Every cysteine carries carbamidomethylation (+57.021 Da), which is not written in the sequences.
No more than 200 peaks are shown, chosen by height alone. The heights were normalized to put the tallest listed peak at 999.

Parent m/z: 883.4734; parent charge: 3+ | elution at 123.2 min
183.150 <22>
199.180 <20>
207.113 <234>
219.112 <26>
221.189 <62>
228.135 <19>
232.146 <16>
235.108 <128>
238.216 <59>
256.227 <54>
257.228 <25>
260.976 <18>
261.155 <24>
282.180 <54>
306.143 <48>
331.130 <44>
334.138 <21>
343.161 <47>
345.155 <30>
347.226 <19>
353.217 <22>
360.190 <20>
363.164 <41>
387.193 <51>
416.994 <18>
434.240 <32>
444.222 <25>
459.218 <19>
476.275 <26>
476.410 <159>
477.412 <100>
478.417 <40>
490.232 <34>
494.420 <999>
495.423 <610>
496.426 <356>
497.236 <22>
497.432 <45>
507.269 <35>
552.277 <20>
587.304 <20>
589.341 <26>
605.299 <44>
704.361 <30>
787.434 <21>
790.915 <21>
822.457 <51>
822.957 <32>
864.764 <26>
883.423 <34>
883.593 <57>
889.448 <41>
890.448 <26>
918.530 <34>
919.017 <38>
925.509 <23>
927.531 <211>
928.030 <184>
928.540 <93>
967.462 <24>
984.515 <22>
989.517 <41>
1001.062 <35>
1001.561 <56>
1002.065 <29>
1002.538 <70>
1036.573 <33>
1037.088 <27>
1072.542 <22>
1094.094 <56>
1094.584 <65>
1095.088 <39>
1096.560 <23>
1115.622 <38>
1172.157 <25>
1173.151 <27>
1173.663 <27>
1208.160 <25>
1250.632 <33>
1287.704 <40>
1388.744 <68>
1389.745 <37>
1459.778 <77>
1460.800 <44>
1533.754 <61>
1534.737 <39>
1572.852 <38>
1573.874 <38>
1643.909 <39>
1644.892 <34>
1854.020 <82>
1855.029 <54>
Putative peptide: SFAGVDAFPIALATNDVEKIIETVK (high)
Mods: none
Precursor mass error: -4.7 ppm
Intensity explained: 32%
Backbone bonds with an ion: 15 of 24
Source protein: NADP-dependent malic enzyme (Conversion of malate into pyruvate) (BATR1942_12395, A0ABN3ZC88)
Location: 97-121
Species: Bacillus atrophaeus
Precursor neutral mass: 2647.398 Da
Residues the ladder does not order: S1-F2, P9-I10, N15-I20, T23-K25
Fragment matches:
| m/z | ion |
|---|---|
| 207.113 | a2 |
| 927.531 | y17^2 |
| 928.030 | y17^2 iso1 |
| 235.108 | b2 |
| 1854.020 | y17 |
| 1459.778 | y13 |
| 1388.744 | y12 |
| 1094.094 | y20^2 |
| 1001.561 | y18^2 iso1 |
| 1855.029 | y17 iso1 |
| 282.180 | int. PIA |
| 822.457 | y15^2 |
| 306.143 | b3 |
| 343.161 | int. AGVD |
| 363.164 | b4 |
| 1287.704 | y11 |
| 1643.909 | y15 |
| 1572.852 | y14 |
| 919.017 | y17-NH3^2 |
| 1389.745 | y12 iso1 |
| 1001.062 | y18^2 |
| 918.530 | y17-H2O^2 |
| 1036.573 | y19^2 |
| 822.957 | y15^2 iso1 |
| 345.155 | b4-H2O |
| 1002.065 | y18^2 iso2 |
| 476.275 | y4 |
| 589.341 | y5 |
| 444.222 | b5-H2O |
| 1172.157 | y22^2 |
| 334.138 | int. DAF |
| 228.135 | int. AGV |
| 347.226 | y3 |

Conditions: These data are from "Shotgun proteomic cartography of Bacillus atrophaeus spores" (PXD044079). The origin of the sample is Bacillus atrophaeus ATCC 9372. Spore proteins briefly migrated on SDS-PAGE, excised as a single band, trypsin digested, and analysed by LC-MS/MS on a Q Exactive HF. The sample: strain: ATCC 9372; material: spores; extract: SDS-PAGE single band, trypsin digest. Proteins were cut into peptides with trypsin. Spectra were acquired on Q Exactive HF.